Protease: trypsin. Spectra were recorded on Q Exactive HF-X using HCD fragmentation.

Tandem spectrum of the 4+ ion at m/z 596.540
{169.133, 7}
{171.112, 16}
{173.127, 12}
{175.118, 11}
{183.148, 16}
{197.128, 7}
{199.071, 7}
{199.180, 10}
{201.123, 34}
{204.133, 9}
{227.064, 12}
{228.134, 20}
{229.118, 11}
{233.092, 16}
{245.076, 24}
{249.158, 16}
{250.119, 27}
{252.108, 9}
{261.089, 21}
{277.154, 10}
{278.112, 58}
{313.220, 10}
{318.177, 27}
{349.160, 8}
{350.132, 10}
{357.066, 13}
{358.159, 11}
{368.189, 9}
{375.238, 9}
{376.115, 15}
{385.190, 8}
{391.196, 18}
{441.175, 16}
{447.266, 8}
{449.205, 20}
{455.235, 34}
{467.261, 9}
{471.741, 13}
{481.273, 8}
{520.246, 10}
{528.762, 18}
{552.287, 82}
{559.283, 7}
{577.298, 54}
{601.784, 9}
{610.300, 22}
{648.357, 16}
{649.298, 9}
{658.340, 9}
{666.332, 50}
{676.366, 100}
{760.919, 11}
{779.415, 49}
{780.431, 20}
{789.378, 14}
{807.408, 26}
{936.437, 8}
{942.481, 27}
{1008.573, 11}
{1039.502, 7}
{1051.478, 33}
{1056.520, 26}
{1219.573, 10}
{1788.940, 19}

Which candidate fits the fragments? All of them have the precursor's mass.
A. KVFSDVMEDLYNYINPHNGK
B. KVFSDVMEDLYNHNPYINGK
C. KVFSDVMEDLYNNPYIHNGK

The answer is A, KVFSDVMEDLYNYINPHNGK.

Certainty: 99%
Marked peaks:
b6 676.366
y5 552.287
int. YN 278.112
b5 577.298
y6 666.332
y7 779.415
int. DL-CO 201.123
y4 455.235
b9 1051.478
int. YN-CO 250.119
y3 318.177
y8 942.481
b7 807.408
y9 1056.520
int. ED 245.076
y10^2 610.300
int. ME 261.089
int. IN 228.134
int. VFSD 449.205
int. LYN 391.196
y9^2 528.762
int. YNY 441.175
int. LY-CO 249.158
int. MED 376.115
y8^2 471.741
int. ED-H2O 227.064
int. EDL 358.159
int. DL 229.118
int. FSD 350.132
y9-NH3^2 520.246
y10 1219.573
int. LY 277.154
y2 204.133
y10-NH3^2 601.784
b3 375.238
int. HN 252.108
y6-NH3 649.298
int. NPH 349.160
b8 936.437
b5-H2O 559.283
y9-NH3 1039.502